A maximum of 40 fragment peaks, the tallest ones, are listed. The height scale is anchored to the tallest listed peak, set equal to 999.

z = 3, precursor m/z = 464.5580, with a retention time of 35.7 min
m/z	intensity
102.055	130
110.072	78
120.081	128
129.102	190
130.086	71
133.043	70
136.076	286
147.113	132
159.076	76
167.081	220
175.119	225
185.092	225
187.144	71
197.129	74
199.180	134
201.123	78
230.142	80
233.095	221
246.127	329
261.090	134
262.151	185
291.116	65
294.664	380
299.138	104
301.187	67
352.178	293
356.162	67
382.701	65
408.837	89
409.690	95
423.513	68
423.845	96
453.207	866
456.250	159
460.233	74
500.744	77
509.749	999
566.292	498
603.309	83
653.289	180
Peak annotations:
175.119 y1
230.142 y4++
294.664 y5++
352.178 y6++
409.690 y7++
453.207 y8++
509.749 y9++
566.292 y10++
261.090 b2
500.744 y9-H2O++
356.162 b3-H2O
102.055 a1
233.095 a2
201.123 int LS
Candidate sequences:
  EMILSDDEGARR - 0.99
Modifications: none | Elemental formula: C55H94N18O22S | Precursor error: +0.8 ppm | Explained intensity: 56% | Backbone bonds with an ion: 8 of 11 | Precursor neutral mass: 1390.652 Da | Stretches of unproven order: E1-M2, G9-R11

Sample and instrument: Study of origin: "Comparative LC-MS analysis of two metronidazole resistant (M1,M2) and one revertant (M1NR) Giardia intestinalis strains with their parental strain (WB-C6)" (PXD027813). The analysed material came from Giardia lamblia ATCC 50803. Trophozoites grown to 80% confluence in TYI-S-33, PBS-washed pellets lysed in octyl glucopyranoside/6 M urea, reduced, alkylated, on-filter trypsin digest; label-free 150 min C18 reversed-phase gradient on Q Exactive Plus Orbitrap. Experimental condition: material: trophozoite cells; medium: TYI-S-33; strain: WB-C6; genotype: parental, metronidazole sensitive. Proteins were proteolysed with trypsin. MS2 spectra: HCD, acquired on Q Exactive Plus.